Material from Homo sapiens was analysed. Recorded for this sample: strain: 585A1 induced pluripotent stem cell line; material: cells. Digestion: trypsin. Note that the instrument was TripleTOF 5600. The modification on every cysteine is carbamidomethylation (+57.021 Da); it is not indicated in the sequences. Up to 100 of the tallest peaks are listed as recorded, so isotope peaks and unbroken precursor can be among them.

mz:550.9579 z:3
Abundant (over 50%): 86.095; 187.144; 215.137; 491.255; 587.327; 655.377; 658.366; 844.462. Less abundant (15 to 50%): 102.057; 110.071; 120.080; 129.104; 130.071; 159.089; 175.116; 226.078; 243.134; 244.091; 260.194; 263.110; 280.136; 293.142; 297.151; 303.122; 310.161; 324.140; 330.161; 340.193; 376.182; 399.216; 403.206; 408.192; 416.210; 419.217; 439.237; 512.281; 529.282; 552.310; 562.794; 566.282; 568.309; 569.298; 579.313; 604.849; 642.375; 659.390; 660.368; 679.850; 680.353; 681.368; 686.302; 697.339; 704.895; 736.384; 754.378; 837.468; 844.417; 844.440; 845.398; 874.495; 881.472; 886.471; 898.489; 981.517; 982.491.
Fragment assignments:
175.116	y1 +R
403.206	y3 +NN
587.327	y5 +AI
658.366	y6 +A
844.440	y7 +W
981.517	y8 +H
491.255	y8 2+
244.091	b2 +EN
568.309	b10 2+
226.078	b2-H2O
102.057	a1
86.095	immonium L/I
110.071	immonium H
159.089	immonium W
Putative IDs:
#1 ENVTLLHWAAINNR, 0.99
Modifications: none
Formula: C73H115N23O21
Monoisotopic mass: 1649.8638 Da
Matched intensity: 26%
Cleavages seen: 8 of 13